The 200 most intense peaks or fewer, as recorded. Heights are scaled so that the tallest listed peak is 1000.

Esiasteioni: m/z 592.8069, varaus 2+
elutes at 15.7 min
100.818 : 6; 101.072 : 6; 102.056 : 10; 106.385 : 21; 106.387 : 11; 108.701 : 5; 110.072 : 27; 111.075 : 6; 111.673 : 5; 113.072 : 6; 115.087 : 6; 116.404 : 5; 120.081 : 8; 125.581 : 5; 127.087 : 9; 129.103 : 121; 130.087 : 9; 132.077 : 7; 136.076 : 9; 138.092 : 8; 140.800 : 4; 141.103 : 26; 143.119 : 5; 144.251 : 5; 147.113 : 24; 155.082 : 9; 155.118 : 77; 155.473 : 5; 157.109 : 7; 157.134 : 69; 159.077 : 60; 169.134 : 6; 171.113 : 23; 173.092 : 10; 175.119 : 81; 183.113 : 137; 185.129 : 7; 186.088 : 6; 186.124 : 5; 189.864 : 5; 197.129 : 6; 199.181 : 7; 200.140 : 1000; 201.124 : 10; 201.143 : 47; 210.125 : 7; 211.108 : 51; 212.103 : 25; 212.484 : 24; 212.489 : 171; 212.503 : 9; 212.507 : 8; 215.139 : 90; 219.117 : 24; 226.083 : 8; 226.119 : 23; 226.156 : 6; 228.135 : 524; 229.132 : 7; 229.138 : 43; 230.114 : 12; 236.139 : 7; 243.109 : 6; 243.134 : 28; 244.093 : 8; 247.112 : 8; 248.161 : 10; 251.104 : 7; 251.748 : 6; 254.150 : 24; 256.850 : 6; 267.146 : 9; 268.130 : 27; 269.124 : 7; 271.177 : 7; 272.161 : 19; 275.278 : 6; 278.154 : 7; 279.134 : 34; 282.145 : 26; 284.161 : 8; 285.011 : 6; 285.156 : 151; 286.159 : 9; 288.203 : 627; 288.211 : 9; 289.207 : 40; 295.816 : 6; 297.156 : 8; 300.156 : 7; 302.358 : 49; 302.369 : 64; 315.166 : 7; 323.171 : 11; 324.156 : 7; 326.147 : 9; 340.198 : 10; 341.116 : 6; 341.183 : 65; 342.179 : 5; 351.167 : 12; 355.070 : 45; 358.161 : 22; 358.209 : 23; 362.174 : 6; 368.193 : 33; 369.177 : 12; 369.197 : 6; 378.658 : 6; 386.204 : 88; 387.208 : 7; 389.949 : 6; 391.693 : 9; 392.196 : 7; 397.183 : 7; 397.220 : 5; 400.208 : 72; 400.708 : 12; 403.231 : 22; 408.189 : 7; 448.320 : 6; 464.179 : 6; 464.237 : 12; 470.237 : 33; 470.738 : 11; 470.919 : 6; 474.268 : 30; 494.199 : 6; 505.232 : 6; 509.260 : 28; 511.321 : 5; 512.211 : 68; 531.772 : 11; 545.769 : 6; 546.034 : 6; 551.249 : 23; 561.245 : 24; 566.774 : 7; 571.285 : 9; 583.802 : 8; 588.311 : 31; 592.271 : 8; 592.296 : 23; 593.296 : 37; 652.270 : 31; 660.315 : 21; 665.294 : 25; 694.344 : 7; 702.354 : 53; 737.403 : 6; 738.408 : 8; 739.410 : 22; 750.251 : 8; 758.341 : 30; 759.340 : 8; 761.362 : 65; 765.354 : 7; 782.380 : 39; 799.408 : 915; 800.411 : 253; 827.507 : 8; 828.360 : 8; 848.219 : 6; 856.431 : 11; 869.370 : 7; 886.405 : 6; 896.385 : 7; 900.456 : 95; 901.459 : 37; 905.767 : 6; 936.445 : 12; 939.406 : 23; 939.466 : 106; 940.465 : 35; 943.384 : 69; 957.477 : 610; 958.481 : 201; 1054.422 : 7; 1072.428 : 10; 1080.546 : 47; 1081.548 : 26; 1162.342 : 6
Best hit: NLGTPNNADIR (0.99)
Mods: none
Chemical formula: C48H81N17O18
Calculated mass: 1183.5945 Da
Share of listed intensity explained: 71%
Bonds covered: 9 of 10
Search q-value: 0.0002
Protein match: Ferrochelatase (hemH, Q5ZYE7)
Measured neutral mass: 1183.599 Da
Specificity: one end was not made by the enzyme
Peaks accounted for:
143.119,int. LG-28
157.109,y1-18
159.077,int. GT
171.113,int. LG
175.119,y1
186.088,int. NA
200.140,a2
201.143,a2 M+1
210.125,b2-18
211.108,b2-17
212.103,int. PN
228.135,b2
229.138,b2 M+1
254.150,int. LGT-18
267.146,b3-18
268.130,b3-17
271.177,y2-17
272.161,int. LGT
285.156,b3
286.159,b3 M+1
288.203,y2
289.207,y2 M+1
300.156,int. ADI
326.147,int. PNN
358.209,a4
368.193,b4-18
369.177,b4-17
369.197,b4-18 M+1
386.204,b4
387.208,b4 M+1
391.693,y7-17(2+)
392.196,y7-17(2+) M+1
397.183,int. PNNA
400.208,y7(2+)
400.708,y7(2+) M+1
403.231,y3
470.237,y9-18(2+)
470.738,y9-18(2+) M+1
474.268,y4
512.211,int. PNNAD
571.285,y5-17
583.802,precursor-18(2+)
588.311,y5
702.354,y6
765.354,b8-17
782.380,b8
799.408,y7
800.411,y7 M+1
900.456,y8
901.459,y8 M+1
939.466,y9-18
940.465,y9-18 M+1
957.477,y9
958.481,y9 M+1

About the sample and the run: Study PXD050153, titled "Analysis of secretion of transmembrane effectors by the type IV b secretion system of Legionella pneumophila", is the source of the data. The analysed material came from Legionella pneumophila. Proteolysis was carried out with trypsin. Peptides were fragmented with HCD and the spectra were recorded on Q Exactive.